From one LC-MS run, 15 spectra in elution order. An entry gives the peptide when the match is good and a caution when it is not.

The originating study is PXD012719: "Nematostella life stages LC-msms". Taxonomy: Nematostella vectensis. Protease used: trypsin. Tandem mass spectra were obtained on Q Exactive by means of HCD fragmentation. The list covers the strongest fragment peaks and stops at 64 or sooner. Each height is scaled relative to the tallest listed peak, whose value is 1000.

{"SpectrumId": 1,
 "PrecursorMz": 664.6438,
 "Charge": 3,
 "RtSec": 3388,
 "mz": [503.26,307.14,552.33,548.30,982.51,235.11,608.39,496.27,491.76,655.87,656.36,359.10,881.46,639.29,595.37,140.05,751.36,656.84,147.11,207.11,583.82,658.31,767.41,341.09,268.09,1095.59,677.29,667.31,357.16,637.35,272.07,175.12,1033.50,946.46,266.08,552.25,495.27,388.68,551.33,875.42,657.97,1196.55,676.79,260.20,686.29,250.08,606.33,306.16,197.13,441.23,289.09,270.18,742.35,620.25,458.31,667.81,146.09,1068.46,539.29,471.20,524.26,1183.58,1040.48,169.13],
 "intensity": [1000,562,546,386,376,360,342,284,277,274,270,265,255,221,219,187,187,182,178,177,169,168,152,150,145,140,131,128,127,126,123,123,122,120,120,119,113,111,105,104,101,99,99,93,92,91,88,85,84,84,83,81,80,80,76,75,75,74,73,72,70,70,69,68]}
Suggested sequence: QC[Carbamidomethyl]SLPAHYSENTVPVC[Carbamidomethyl]K selected as M+2
Assignment confidence: 99%
Calculated monoisotopic mass: 1988.9084 Da; Share of listed intensity explained: 35%; Bond coverage: 9 of 16; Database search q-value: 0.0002; Organism: Nematostella vectensis; Stretches of unproven order: Q1-C2, S3-L4, P5-A6, E10-V13, P14-V15
Labelled peaks: y1+ at 147.11 | b2-NH3+ at 272.07 | b2+ at 289.09 | int(PAH) at 306.16 | y2+ at 307.14 | int(PVC[Carbamidomethyl]) at 357.16 | b3-NH3+ at 359.10 | b7-H2O++ at 388.68 | b4-H2O+ at 471.20 | y4+ at 503.26 | b6-H2O+ at 639.29 | prec-H2O+++ at 657.97 | prec-NH3+++ at 658.31 | y11++ at 667.31 | b12-NH3++ at 686.29 | y13-H2O++ at 742.35 | y13++ at 751.36 | y8+ at 946.46 | y9+ at 1033.50 | y10+ at 1196.55

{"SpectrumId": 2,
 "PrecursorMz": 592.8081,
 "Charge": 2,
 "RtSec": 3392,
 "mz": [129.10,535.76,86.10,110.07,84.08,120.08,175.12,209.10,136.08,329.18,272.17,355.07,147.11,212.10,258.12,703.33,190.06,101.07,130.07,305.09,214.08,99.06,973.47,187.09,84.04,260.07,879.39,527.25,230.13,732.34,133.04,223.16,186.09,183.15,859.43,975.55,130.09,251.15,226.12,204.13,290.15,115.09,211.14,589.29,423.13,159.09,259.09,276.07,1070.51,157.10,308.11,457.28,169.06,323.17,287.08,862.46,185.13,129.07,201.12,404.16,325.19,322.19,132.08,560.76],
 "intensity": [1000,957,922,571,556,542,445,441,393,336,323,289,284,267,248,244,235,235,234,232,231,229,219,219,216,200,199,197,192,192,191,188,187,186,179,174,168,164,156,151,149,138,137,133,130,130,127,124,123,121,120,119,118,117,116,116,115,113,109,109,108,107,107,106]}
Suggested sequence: IPNGVNGIEDR selected as M+1
Assignment confidence: 99%
Calculated monoisotopic mass: 1182.5993 Da; Share of listed intensity explained: 27%; Bond coverage: 7 of 10; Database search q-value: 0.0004; Organism: Nematostella vectensis; Stretches of unproven order: G4-V5, G7-E9
Labelled peaks: immonium E-H2O at 84.04 | immonium L/I at 86.10 | y1+ at 175.12 | a2+ at 183.15 | b2+ at 211.14 | y2+ at 290.15 | b3+ at 325.19 | y10-NH3++ at 527.25 | y10++ at 535.76 | y5+ at 589.29 | y6+ at 703.33 | y8+ at 859.43 | y9+ at 973.47 | y10+ at 1070.51

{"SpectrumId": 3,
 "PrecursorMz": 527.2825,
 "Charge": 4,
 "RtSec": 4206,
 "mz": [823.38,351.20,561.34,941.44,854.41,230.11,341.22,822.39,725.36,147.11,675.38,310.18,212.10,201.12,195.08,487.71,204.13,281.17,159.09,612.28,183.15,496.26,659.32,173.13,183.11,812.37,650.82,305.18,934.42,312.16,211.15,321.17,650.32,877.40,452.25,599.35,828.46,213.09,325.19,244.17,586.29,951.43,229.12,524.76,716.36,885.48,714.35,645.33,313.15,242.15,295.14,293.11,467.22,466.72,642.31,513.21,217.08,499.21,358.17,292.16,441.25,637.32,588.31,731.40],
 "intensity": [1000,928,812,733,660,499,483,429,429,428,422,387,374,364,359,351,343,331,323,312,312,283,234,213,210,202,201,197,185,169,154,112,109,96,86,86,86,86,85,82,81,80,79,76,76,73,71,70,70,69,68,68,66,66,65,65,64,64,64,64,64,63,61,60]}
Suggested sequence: LDNKDQYKPNTLNPIFGK selected as M+1
Assignment confidence: 99%
Calculated monoisotopic mass: 2104.0953 Da; Share of listed intensity explained: 33%; Bond coverage: 10 of 17; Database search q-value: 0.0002; Organism: Nematostella vectensis; Stretches of unproven order: L1-D2, K4-D5, Q6-Y7, K8-T11, P14-I15
Labelled peaks: y1+ at 147.11 | a2+ at 201.12 | y2+ at 204.13 | b2+ at 229.12 | y5++ at 281.17 | int(PNT-H2O) at 295.14 | int(PNT) at 313.15 | int(LNP) at 325.19 | y3+ at 351.20 | int(DNK) at 358.17 | int(KPNT) at 441.25 | y5+ at 561.34 | b5+ at 586.29 | y15+++ at 588.31 | b11-H2O++ at 650.32 | b11-NH3++ at 650.82 | b11++ at 659.32 | y6+ at 675.38 | b7+ at 877.40

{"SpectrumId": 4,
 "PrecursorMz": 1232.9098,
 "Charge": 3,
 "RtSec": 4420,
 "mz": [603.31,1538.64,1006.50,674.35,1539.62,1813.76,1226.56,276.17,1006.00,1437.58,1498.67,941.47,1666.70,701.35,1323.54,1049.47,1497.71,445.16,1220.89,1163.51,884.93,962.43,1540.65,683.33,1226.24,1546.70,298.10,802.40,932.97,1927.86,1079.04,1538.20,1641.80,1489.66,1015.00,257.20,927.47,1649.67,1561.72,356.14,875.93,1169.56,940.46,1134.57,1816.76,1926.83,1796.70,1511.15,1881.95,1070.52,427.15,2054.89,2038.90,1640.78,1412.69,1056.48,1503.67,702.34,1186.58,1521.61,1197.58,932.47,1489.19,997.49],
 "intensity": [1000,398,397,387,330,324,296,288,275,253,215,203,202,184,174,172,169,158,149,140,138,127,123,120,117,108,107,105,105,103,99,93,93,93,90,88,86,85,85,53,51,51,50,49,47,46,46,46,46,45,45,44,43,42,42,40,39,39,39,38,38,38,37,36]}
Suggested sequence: EADEKKPEELKDEVQIFQTNC[Carbamidomethyl]NSC[Carbamidomethyl]QAPTETR selected as M+2
Assignment confidence: 99%
Calculated monoisotopic mass: 3693.6887 Da; Share of listed intensity explained: 81%; Bond coverage: 20 of 30; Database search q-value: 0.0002; Organism: Nematostella vectensis; Stretches of unproven order: E1-E4, P7-E9, K11-D12, E13-V14, P27-E29, T30-R31
Labelled peaks: int(KK) at 257.20 | y2+ at 276.17 | b3-H2O+ at 298.10 | int(PEE) at 356.14 | b4-H2O+ at 427.15 | b4+ at 445.16 | y5+ at 603.31 | y6+ at 674.35 | b6-H2O+ at 683.33 | b6+ at 701.35 | y7+ at 802.40 | b15-H2O++ at 875.93 | b15++ at 884.93 | b16-H2O++ at 932.47 | b16-NH3++ at 932.97 | b16++ at 941.47 | y8+ at 962.43 | b17-H2O++ at 1006.00 | b17-NH3++ at 1006.50 | b17++ at 1015.00 | y9+ at 1049.47 | b9+ at 1056.48 | b18-NH3++ at 1070.52 | b18++ at 1079.04 | y10+ at 1163.51 | b10+ at 1169.56 | b20++ at 1186.58 | prec-H2O+++ at 1226.24 | prec-NH3+++ at 1226.56 | y11+ at 1323.54 | b12+ at 1412.69 | y12+ at 1437.58 | y13-NH3+ at 1521.61 | b26-NH3++ at 1538.20 | y13+ at 1538.64 | b26++ at 1546.70 | y26++ at 1561.72 | b14+ at 1640.78 | b14+ 13C at 1641.80 | y14-NH3+ at 1649.67 | y14+ at 1666.70 | y15-NH3+ at 1796.70 | y15+ at 1813.76 | b16+ at 1881.95 | y16+ at 1926.83 | y17+ at 2054.89

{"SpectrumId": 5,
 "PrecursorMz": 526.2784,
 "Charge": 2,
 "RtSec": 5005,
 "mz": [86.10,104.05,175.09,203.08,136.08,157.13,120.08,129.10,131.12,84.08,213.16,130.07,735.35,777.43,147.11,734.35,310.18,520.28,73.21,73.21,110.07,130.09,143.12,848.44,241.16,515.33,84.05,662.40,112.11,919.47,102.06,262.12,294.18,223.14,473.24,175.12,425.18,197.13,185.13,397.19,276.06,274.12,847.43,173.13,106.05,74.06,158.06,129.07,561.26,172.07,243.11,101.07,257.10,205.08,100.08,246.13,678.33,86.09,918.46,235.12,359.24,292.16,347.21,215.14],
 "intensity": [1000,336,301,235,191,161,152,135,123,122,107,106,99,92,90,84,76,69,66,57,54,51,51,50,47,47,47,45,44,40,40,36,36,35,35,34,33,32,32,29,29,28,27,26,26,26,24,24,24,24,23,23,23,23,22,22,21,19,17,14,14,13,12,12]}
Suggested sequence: LC[Carbamidomethyl]DFGVALR selected as M+1
Assignment confidence: 65%
Labelled peaks: immonium L/I at 86.10 | immonium F at 120.08 | y1+ at 175.12 | a2+ at 246.13 | b2+ at 274.12 | y3+ at 359.24 | y5+ at 515.33 | y6+ at 662.40 | y7+ at 777.43

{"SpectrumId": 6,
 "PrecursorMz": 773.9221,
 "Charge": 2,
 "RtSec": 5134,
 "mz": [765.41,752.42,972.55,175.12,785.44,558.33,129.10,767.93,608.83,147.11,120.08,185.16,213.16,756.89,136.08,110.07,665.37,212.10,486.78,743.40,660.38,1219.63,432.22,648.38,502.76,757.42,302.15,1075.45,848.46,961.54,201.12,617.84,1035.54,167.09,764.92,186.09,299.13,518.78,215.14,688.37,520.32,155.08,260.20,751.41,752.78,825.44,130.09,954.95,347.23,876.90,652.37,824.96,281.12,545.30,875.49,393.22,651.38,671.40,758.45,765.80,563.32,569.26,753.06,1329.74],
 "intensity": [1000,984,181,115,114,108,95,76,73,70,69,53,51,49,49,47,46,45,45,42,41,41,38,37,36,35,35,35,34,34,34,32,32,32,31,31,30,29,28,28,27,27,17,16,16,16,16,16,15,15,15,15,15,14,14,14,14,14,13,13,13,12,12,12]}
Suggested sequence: [Carbamyl]-KREEITSVLAAMR
Assignment confidence: 60%
Other possibilities: K[Carbamyl]REEITSVLAAMR, probability 10%
The fragments leave the site open.
Labelled peaks for the leading candidate: y1+ at 175.12 | b4-NH3+ at 569.26 | y6+ at 660.38 | y12++ at 688.37 | prec-H2O++ at 764.92 | prec-NH3++ at 765.41 | y8+ at 848.46 | y9+ at 961.54 | y11+ at 1219.63

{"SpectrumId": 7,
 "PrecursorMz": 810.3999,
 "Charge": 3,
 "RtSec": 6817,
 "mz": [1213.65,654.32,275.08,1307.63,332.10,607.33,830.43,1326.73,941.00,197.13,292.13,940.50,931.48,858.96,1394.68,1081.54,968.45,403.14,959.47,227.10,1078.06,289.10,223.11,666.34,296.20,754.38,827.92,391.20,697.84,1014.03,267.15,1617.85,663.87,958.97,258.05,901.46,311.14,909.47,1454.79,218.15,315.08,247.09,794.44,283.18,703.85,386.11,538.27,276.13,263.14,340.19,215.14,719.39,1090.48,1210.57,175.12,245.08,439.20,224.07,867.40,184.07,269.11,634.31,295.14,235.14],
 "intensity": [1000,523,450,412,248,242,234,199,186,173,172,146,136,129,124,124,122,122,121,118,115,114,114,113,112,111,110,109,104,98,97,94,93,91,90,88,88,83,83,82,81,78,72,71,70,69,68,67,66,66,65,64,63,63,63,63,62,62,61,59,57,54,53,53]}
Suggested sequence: NC[Carbamidomethyl]GAFYVYQLPK[Carbamidomethyl]TPVC[Carbamidomethyl]WLR
Assignment confidence: 75%
Labelled peaks: y1+ at 175.12 | int(PV) at 197.13 | int(YV-CO) at 235.14 | a2+ at 247.09 | b2-NH3+ at 258.05 | int(YV) at 263.14 | b2+ at 275.08 | int(GAF) at 276.13 | int(PK[Carbamidomethyl]) at 283.18 | int(C[Carbamidomethyl]GA) at 289.10 | int(YQ) at 292.13 | int(FY) at 311.14 | b3-NH3+ at 315.08 | b3+ at 332.10 | b4-NH3+ at 386.11 | int(VYQ) at 391.20 | b4+ at 403.14 | int(GAFY) at 439.20 | y9++ at 607.33 | y4+ at 634.31 | y10++ at 663.87 | y6+ at 830.43 | y13++ at 858.96 | y7+ at 931.48 | y14++ at 940.50 | y14++ 13C at 941.00 | y15++ at 1014.03 | y17++ at 1078.06 | y9+ at 1213.65 | y10+ at 1326.73 | y11+ at 1454.79 | y12+ at 1617.85

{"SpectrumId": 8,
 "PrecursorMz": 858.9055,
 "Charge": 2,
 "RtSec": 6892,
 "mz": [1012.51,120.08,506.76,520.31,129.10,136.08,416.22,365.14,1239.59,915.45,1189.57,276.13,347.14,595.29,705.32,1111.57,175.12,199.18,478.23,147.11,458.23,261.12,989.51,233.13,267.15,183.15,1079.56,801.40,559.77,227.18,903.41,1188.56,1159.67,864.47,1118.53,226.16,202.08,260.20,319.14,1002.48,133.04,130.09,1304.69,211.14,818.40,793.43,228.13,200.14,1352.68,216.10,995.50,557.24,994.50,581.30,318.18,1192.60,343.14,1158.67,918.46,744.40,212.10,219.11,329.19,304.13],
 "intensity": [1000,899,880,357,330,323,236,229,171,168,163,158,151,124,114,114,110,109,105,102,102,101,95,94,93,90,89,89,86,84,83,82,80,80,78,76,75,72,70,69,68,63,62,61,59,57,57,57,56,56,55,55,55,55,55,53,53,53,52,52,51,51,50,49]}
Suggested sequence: [Carbamyl]-GTYLC[Carbamidomethyl]SQAC[Carbamidomethyl]LPYLK
Assignment confidence: 80%
Labelled peaks: y1-H2O+ at 129.10 | y1-NH3+ at 130.09 | immonium C(cam) at 133.04 | immonium Y at 136.08 | y1+ at 147.11 | b2+ at 202.08 | y2+ at 260.20 | b3-H2O+ at 347.14 | b3+ at 365.14 | b4+ at 478.23 | y4+ at 520.31 | y6+ at 793.43 | y7+ at 864.47 | y9+ at 1079.56 | y10+ at 1239.59 | y11+ at 1352.68

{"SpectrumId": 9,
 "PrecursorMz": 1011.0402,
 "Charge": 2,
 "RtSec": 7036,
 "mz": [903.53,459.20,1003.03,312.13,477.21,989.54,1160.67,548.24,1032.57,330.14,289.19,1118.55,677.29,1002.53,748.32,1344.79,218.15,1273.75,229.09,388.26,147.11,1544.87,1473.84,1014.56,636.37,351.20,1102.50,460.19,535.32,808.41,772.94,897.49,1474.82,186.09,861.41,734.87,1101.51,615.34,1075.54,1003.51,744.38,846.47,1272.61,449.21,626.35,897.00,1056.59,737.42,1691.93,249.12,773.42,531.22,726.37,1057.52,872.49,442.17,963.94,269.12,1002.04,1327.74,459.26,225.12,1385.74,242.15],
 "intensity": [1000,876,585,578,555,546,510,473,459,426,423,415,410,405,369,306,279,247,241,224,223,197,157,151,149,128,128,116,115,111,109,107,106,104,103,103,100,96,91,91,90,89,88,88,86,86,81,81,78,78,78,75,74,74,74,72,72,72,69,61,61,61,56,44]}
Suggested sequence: [Carbamyl]-GQTFAEALKEPGLTFVAAK
Assignment confidence: 90%
Calculated monoisotopic mass: 2020.0629 Da; Share of listed intensity explained: 82%; Bond coverage: 16 of 18; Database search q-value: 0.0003; Organism: Nematostella vectensis; Stretches of unproven order: G1-Q2, P11-G12
Labelled peaks: y1+ at 147.11 | y2+ at 218.15 | b2+ at 229.09 | int(VAA) at 242.15 | int(TF) at 249.12 | y3+ at 289.19 | b3-H2O+ at 312.13 | b3+ at 330.14 | y4+ at 388.26 | b4-H2O+ at 459.20 | b4+ at 477.21 | b5-NH3+ at 531.22 | y5+ at 535.32 | b5+ at 548.24 | y6+ at 636.37 | b6+ at 677.29 | b14-H2O++ at 734.87 | y14++ at 737.42 | b7+ at 748.32 | y15++ at 772.94 | b15-H2O++ at 808.41 | y16++ at 846.47 | b8+ at 861.41 | y17++ at 897.00 | y17++ 13C at 897.49 | y9+ at 903.53 | prec-H2O++ at 1002.04 | prec-NH3++ at 1002.53 | prec-NH3++ 13C at 1003.03 | y10-H2O+ at 1014.56 | y10+ at 1032.57 | b10-NH3+ at 1101.51 | b10+ at 1118.55 | y11+ at 1160.67 | b12+ at 1272.61 | y12+ at 1273.75 | y13+ at 1344.79 | y14+ at 1473.84 | y15+ at 1544.87 | y16+ at 1691.93

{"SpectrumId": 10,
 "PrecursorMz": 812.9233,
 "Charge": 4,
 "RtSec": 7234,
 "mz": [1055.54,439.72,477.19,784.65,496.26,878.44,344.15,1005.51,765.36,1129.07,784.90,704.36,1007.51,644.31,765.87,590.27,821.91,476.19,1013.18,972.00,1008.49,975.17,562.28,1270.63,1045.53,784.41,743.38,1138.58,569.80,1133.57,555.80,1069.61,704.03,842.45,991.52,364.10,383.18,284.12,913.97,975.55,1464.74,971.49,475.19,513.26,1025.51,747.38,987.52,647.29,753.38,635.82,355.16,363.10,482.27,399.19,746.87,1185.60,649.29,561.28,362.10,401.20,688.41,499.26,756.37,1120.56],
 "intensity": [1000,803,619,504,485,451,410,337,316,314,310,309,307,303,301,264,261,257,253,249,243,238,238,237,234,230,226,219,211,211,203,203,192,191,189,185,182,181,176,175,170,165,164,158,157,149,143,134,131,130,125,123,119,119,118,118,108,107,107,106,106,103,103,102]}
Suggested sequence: LPDGSGITHLFPADALLSTAHQYVVSHTGSR selected as M+1
Assignment confidence: 99%
Calculated monoisotopic mass: 3246.6422 Da; Share of listed intensity explained: 53%; Bond coverage: 15 of 30; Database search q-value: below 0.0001; Organism: Nematostella vectensis; Stretches of unproven order: D3-H9, P12-A13, L17-A20, S26-R31
Labelled peaks: int(PAD) at 284.12 | int(PADA) at 355.16 | b9++ at 439.72 | b10++ at 496.26 | b11++ at 569.80 | y11++ at 635.82 | y6+ at 644.31 | y20+++ at 704.03 | y20+++ 13C at 704.36 | y7+ at 743.38 | b15++ at 746.87 | b15++ 13C at 747.38 | y14-H2O++ at 756.37 | y15++ at 821.91 | y8+ at 842.45 | b9+ at 878.44 | y17++ at 913.97 | y18++ at 971.49 | y18++ 13C at 972.00 | b10+ at 991.52 | y9+ at 1005.51 | y29+++ at 1013.18 | y30+++ at 1045.53 | y20++ at 1055.54 | b11-H2O+ at 1120.56 | y21++ at 1129.07 | y10+ at 1133.57 | b11+ at 1138.58 | y22++ at 1185.60 | y11+ at 1270.63

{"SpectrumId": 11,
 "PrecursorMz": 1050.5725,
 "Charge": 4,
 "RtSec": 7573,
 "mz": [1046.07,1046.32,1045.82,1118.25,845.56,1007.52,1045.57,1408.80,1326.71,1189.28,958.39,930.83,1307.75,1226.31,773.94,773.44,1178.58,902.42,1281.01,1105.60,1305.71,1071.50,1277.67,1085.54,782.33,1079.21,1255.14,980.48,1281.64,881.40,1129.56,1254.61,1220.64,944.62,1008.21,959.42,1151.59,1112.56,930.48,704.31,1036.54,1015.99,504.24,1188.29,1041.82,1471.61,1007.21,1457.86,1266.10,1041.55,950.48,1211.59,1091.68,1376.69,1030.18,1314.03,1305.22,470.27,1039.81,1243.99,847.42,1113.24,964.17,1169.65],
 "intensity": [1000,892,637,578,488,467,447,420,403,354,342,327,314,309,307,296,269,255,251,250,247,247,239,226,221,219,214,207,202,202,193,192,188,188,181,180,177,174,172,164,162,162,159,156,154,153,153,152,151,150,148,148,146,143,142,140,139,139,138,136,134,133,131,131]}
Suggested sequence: VVDRPGYYVEPTIVTGLKHDAEIVHTESFVPILYVLK selected as M+2
Assignment confidence: 90%
Calculated monoisotopic mass: 4196.2562 Da; Share of listed intensity explained: 50%; Bond coverage: 16 of 36; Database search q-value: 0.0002; Stretches of unproven order: V1-R4, P5-Y8, V9-E10, P11-T12, I13-V14, T15-L17, H19-E22, I23-V24, P31-I32, L33-K37
Labelled peaks: b4+ at 470.27 | y13++ at 773.44 | y7+ at 845.56 | b25+++ at 930.48 | y8+ at 944.62 | b8+ at 950.48 | b26+++ at 964.17 | b27+++ at 1007.21 | prec-H2O++++ at 1045.57 | prec-NH3++++ at 1045.82 | prec-NH3++++ 13C at 1046.07 | prec-NH3++++ 13C2 at 1046.32 | y9+ at 1091.68 | y19++ at 1105.60 | b30+++ at 1118.25 | y20++ at 1169.65 | b10+ at 1178.58 | b32+++ at 1188.29 | b22++ at 1220.64 | y23++ at 1305.22 | y23++ 13C at 1305.71 | y11+ at 1307.75 | b24++ at 1326.71 | b12+ at 1376.69 | y12+ at 1408.80

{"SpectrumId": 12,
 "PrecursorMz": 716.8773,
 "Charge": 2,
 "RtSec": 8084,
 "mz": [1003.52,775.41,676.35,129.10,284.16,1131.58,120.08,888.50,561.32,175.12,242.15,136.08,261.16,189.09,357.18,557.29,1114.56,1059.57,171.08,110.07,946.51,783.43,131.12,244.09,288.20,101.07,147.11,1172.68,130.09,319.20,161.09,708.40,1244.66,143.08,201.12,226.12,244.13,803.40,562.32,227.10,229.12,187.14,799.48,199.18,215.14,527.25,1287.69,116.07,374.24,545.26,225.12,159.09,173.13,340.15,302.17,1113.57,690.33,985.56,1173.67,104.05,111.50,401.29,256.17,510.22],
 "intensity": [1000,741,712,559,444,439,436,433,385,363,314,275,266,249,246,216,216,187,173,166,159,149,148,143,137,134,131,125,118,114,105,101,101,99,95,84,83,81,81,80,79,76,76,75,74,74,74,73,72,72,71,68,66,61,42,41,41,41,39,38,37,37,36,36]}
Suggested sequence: unidentified

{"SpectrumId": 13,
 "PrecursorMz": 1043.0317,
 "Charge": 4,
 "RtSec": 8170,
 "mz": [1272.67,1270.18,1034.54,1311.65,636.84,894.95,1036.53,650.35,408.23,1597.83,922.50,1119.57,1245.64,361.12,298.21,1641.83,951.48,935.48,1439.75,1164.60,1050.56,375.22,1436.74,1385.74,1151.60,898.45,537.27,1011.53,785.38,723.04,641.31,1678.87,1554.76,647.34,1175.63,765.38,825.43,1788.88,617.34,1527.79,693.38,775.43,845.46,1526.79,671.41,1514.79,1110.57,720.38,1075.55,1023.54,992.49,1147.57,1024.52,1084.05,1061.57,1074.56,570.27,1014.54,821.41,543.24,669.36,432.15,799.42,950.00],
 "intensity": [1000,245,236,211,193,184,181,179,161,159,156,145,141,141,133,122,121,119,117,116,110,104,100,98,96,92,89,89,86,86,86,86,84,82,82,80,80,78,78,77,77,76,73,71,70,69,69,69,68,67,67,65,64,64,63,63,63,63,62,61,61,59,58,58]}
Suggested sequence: MSLATLGNETARPAIAPQC[Carbamidomethyl]IAAIAC[Carbamidomethyl]AEIPTTQDLEIIDK selected as M+2
Assignment confidence: 90%
Calculated monoisotopic mass: 4166.1062 Da; Share of listed intensity explained: 48%; Bond coverage: 15 of 38; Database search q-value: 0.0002; Organism: Nematostella vectensis; Stretches of unproven order: M1-L6, G7-T10, A11-R12, P13-I15, P17-I20, I23-A26, T31-Q32, D33-I36, I37-K39
Labelled peaks: int(C[Carbamidomethyl]AE) at 361.12 | y3+ at 375.22 | int(AC[Carbamidomethyl]AE) at 432.15 | int(PTTQD) at 543.24 | int(PQC[Carbamidomethyl]IA) at 570.27 | b6+ at 617.34 | y11++ at 636.84 | int(PQC[Carbamidomethyl]IAA) at 641.31 | y12++ at 693.38 | b16++ at 799.42 | y7+ at 845.46 | y18-NH3++ at 992.49 | y19++ at 1036.53 | y29+++ at 1050.56 | y9+ at 1074.56 | b21-NH3++ at 1075.55 | b21++ at 1084.05 | b22-H2O++ at 1110.57 | b22++ at 1119.57 | y21-NH3++ at 1164.60 | y10+ at 1175.63 | b12+ at 1245.64 | y11+ at 1272.67 | y12+ at 1385.74 | y13+ at 1514.79 | b15+ at 1526.79 | b15+ 13C at 1527.79 | b16+ at 1597.83

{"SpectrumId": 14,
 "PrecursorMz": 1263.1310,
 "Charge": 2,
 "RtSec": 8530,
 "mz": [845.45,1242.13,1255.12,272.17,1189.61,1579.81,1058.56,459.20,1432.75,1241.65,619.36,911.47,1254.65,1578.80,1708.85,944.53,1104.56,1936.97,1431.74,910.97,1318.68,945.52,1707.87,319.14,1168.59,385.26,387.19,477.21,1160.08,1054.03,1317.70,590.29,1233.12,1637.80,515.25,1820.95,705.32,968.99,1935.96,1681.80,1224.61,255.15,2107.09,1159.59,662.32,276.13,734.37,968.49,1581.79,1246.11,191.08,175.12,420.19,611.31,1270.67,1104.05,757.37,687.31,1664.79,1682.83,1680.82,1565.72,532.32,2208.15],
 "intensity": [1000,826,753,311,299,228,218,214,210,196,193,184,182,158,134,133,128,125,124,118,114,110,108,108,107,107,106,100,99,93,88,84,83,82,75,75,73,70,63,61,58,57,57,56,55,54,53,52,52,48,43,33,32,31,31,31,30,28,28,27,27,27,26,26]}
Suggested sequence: [Carbamyl]-FQTGLDLEFNKMNVPESFLPR
Assignment confidence: 85%
Calculated monoisotopic mass: 2524.2420 Da; Share of listed intensity explained: 59%; Bond coverage: 19 of 20; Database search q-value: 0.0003; Organism: Nematostella vectensis; Stretches of unproven order: P15-E16
Labelled peaks: y1+ at 175.12 | b1+ at 191.08 | y2-NH3+ at 255.15 | y2+ at 272.17 | b2+ at 319.14 | y3+ at 385.26 | int(TGLD) at 387.19 | b3+ at 420.19 | b4-H2O+ at 459.20 | b4+ at 477.21 | y4+ at 532.32 | b5+ at 590.29 | y5+ at 619.36 | b6-H2O+ at 687.31 | b6+ at 705.32 | y7+ at 845.45 | y15++ at 910.97 | y15++ 13C at 911.47 | y8+ at 944.53 | y16++ at 968.49 | y16++ 13C at 968.99 | y9+ at 1058.56 | y19++ at 1104.05 | y20-NH3++ at 1159.59 | y20-NH3++ 13C at 1160.08 | y10+ at 1189.61 | y11+ at 1317.70 | y12+ at 1431.74 | y12+ 13C at 1432.75 | y13+ at 1578.80 | y13+ 13C at 1579.81 | b14+ at 1680.82 | y14+ at 1707.87 | y15+ at 1820.95 | y16+ at 1935.96 | y16+ 13C at 1936.97

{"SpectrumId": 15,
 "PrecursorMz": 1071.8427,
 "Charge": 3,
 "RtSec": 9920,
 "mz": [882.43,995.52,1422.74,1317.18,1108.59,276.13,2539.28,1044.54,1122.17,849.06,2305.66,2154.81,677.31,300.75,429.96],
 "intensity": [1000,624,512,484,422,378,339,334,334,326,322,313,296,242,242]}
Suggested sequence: FQQDDAHIFC[Carbamidomethyl]TADQIGQEIISC[Carbamidomethyl]LDFLK selected as M+1
Assignment confidence: 60%
Labelled peaks: b2+ at 276.13 | y7+ at 882.43 | y8+ at 995.52 | y9+ at 1108.59 | y12+ at 1422.74